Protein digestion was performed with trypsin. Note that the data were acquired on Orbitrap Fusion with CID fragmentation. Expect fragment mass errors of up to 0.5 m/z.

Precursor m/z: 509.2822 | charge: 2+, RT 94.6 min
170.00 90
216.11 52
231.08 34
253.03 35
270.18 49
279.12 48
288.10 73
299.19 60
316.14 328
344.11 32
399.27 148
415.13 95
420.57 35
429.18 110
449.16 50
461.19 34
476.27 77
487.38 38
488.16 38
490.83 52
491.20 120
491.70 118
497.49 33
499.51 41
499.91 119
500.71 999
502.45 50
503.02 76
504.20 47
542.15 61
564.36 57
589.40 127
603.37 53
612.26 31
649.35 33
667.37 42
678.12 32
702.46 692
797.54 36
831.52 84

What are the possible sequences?
- WELLSLEK: very strong, 99%

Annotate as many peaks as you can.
{"y4": 476.27, "y5 +L": 589.40, "y6 +L": 702.46, "y7 +E": 831.52, "b2 +WE": 316.14, "b3 +L": 429.18, "a2": 288.10, "parent-H2O²⁺": 500.71}